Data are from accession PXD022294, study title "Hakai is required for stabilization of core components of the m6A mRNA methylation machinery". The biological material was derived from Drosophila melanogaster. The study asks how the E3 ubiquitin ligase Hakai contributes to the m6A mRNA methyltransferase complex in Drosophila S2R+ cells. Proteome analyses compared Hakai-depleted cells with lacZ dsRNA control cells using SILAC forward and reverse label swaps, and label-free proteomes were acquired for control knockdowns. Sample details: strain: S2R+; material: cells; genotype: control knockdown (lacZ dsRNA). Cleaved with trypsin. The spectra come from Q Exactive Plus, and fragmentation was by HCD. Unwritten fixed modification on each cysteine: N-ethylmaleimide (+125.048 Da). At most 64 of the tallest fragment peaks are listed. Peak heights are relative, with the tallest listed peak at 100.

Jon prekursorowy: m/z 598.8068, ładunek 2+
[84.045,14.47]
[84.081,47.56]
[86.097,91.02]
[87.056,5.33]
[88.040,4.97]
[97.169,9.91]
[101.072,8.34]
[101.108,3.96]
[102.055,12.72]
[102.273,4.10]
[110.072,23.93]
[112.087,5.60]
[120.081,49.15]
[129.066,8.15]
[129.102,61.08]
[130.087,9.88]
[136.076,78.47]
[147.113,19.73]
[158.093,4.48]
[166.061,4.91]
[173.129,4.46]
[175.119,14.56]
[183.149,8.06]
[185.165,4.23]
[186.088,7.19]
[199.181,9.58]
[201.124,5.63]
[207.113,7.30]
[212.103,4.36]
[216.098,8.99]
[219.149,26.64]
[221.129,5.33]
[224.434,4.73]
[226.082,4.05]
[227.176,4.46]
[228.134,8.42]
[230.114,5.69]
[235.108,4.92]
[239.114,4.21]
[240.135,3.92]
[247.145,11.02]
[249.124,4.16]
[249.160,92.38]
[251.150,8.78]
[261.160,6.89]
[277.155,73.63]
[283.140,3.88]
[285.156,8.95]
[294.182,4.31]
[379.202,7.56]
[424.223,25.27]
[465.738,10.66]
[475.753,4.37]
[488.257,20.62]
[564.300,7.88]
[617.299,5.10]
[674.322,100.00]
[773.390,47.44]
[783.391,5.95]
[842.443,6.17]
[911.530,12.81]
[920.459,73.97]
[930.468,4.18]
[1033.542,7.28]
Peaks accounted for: y1 = 175.119, y4 = 488.257, y5 = 617.299, y6 = 674.322, y7 = 773.390, y8 = 920.459, y9 = 1033.542, b2 = 277.155, b3 = 424.223, y1-17 = 158.093, a2 = 249.160, internal-GQ = 186.088, internal-FV-28 = 219.149, internal-FV = 247.145, internal-LF = 261.160, immonium E-18 = 84.045, immonium L/I = 86.097, immonium Q = 101.072, immonium E = 102.055, immonium R-17 = 112.087, immonium F = 120.081, immonium Y = 136.076
Peptide: YLFVGEGQQR (0.99)
PTMs: none
Calculated mass: 1195.5986 Da
Matched intensity: 66%
Bonds covered: 7 of 9
Source protein: Methionine--tRNA ligase, cytoplasmic (MetRS, Q8MRS4)
Protein positions: 64-73
Precursor neutral mass: 1195.599 Da
Order not shown by the fragments: G7-Q9